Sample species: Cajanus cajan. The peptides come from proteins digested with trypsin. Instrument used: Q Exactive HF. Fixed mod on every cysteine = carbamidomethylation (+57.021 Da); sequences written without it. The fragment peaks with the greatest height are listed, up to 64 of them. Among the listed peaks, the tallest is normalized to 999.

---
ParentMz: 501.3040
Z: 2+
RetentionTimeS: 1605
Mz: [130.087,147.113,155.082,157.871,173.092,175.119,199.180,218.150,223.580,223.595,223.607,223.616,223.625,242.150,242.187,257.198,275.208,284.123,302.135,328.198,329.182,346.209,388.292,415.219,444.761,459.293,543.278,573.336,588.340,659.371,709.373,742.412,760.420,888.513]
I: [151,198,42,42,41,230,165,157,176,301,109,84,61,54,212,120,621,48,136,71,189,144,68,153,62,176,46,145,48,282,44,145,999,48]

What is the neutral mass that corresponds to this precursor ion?
1000.593 Da, where the mass equals 2 times (m/z − 1.00728).

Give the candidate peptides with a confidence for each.
LKTAELQAK 99%

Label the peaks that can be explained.
* 147.113 = y1
* 218.150 = y2
* 346.209 = y3
* 459.293 = y4
* 588.340 = y5
* 659.371 = y6
* 760.420 = y7
* 888.513 = y8
* 444.761 = y8++
* 242.187 = b2
* 130.087 = y1-NH3
* 328.198 = y3-H2O
* 329.182 = y3-NH3
* 742.412 = y7-H2O
* 155.082 = internal TA-H2O
* 173.092 = internal TA
* 242.150 = internal LQ
* 284.123 = internal TAE-H2O
* 302.135 = internal TAE
* 415.219 = internal TAEL

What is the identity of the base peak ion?
The ion y7 accounts for m/z 760.420: the last 7 residues (TAELQAK), charge 1+.